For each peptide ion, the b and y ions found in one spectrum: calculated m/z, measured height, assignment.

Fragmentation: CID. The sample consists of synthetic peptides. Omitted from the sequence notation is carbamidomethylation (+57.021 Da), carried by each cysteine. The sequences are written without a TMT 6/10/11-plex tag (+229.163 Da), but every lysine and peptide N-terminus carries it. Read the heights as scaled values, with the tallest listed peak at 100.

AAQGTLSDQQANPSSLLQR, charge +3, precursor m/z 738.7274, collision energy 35
301.2073	6	b1
303.1775	12	y2
372.2444	9	b2
400.7349	6	y7^2
416.2616	32	y3
457.7563	4	y8^2
493.2749	3	y9^2
500.3030	10	b3
529.3456	15	y4
557.3245	12	b4
616.3777	28	y5
621.3335	8	y11^2
658.3721	21	b5
678.8469	9	y12^2
703.4097	21	y6
722.3630	14	y13^2
771.4562	37	b6
778.9050	4	y14^2
800.4625	100	y7
829.4288	5	y15^2
857.9396	5	y16^2
858.4882	22	b7
914.5054	46	y8
921.9689	5	y17^2
957.4874	14	y18^2
973.5152	18	b8
985.5425	28	y9
1101.5737	14	b9
1113.6011	4	y10
1229.6323	5	b10
1241.6597	1	y11
1300.6694	8	b11
1414.7124	13	b12

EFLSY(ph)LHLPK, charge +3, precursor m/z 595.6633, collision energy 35
293.7099	2	y3^2
359.2128	2	b1
362.2394	2	y4^2
376.2757	12	y1
473.3285	100	y2
506.2812	2	b2
540.2963	1	y6^2
583.8123	6	y7^2
586.4125	32	y3
600.2886	30	b7^2
619.3653	5	b3
656.8306	38	b8^2
705.3570	2	b9^2
706.3973	2	b4
713.8885	3	y9^2
723.4715	3	y4
949.4269	5	b5
1062.5110	18	b6

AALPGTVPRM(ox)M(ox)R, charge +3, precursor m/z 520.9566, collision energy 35
175.1190	7	y1
301.2073	5	b1
322.1544	8	y2
361.6754	12	y5^2
372.2444	8	b2
461.7335	7	y7^2
469.1898	1	y3
485.3285	100	b3
538.7706	7	y9^2
546.8400	13	b9^2
582.3813	3	b4
595.3126	3	y10^2
620.3577	8	b10^2
625.2908	3	y4
630.8312	17	y11^2
639.4027	29	b5
693.8754	15	b11^2
722.3436	32	y5
740.4504	33	b6
821.4120	4	y6
839.5188	16	b7

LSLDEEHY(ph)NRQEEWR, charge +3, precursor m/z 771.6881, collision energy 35
343.2543	9	b1
361.1983	55	y2
430.2863	6	b2
452.2252	3	y6^2
490.2408	11	y3
509.2467	7	y7^2
527.2744	6	b7^2
543.3704	5	b3
619.2834	6	y4
630.7615	9	y8^2
648.7892	3	b8^2
658.3973	82	b4
699.2910	42	y9^2
705.8106	5	b9^2
747.3420	20	y5
763.8123	4	y10^2
783.8612	4	b10^2
787.4399	21	b5
828.3336	37	y11^2
847.8905	5	b11^2
885.8470	3	y12^2
903.4431	10	y6
912.4118	25	b12^2
916.4825	28	b6
942.3890	4	y13^2
976.9330	100	b13^2
985.9051	10	y14^2
1017.4861	2	y7
1053.5414	5	b7
1069.9728	15	b14^2
1260.5157	3	y8
1296.5710	5	b8
1410.6140	2	b9

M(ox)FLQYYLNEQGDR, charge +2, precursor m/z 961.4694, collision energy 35
347.1674	13	y3
359.6594	13	y6^2
377.2056	53	b1
475.2259	53	y4
524.2740	13	b2
604.2686	40	y5
637.3581	40	b3
643.2940	13	y10^2
699.8361	20	y11^2
718.3115	53	y6
765.4167	67	b4
773.3702	20	y12^2
831.3955	60	y7
928.4800	47	b5
994.4589	73	y8
1091.5433	47	b6
1157.5222	100	y9
1204.6274	60	b7
1285.5808	73	y10
1318.6703	40	b8
1398.6648	47	y11
1447.7129	53	b9
1545.7333	73	y12
1747.8199	93	b12

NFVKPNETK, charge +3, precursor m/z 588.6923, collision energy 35
188.6415	1	y1^2
344.2131	18	b1
376.2757	17	y1
409.2345	3	y5^2
474.3076	100	b4^2
477.3234	36	y2
491.2816	29	b2
522.8339	8	b5^2
590.3500	2	b3
606.3660	10	y3
637.3976	33	y7^2
644.3767	43	b7^2
694.9006	9	b8^2
710.9318	47	y8^2
720.4089	7	y4
817.4617	92	y5
947.6078	9	b4
1174.7196	1	y6
1287.7461	1	b7

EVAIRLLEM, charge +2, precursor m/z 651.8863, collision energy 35
279.1009	8	y2
331.1887	6	y5^2
359.2128	19	b1
392.1850	8	y3
399.7554	25	b5^2
456.2974	14	b6^2
458.2812	14	b2
472.7835	8	y8^2
505.2690	11	y4
512.8395	28	b7^2
529.3184	36	b3
577.3608	89	b8^2
642.4024	100	b4
661.3702	6	y5
774.4542	6	y6
798.5035	6	b5
845.4913	17	y7
944.5598	25	y8
1024.6716	8	b7
1153.7142	3	b8

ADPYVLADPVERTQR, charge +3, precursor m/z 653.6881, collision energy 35
280.6668	7	y4^2
301.2073	2	b1
345.1881	1	y5^2
404.2252	2	y3
416.2343	26	b2
443.2487	100	y7^2
500.7621	1	y8^2
560.3263	1	y4
676.3503	5	b4
772.4150	55	y13^2
775.4188	10	b5
828.9434	1	b13^2
829.9285	2	y14^2
885.4901	7	y7
888.5028	2	b6
892.9727	6	b14^2
959.5400	2	b7
1074.5669	44	b8

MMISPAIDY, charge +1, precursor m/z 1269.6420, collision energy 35
361.2107	2	b1
492.2512	18	b2
578.2820	3	y5
605.3353	27	b3
665.3141	2	y6
692.3672	45	b4
789.4200	3	b5
860.4572	25	b6
973.5412	37	b7
1088.5681	100	b8

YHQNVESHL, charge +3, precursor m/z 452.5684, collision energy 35
132.1019	2	y1
243.1214	3	y4^2
265.6499	12	b2^2
269.1608	8	y2
292.6556	2	y5^2
329.6791	64	b3^2
349.6770	1	y6^2
356.1928	28	y3
386.7006	63	b4^2
413.7063	29	y7^2
436.2348	56	b5^2
482.2358	1	y8^2
485.2354	30	y4
500.7561	25	b6^2
530.2924	100	b2
544.2722	35	b7^2
584.3038	28	y5
612.8016	36	b8^2
658.3510	5	b3
698.3468	32	y6
772.3940	1	b4
826.4053	2	y7
1000.5049	2	b6
1087.5370	2	b7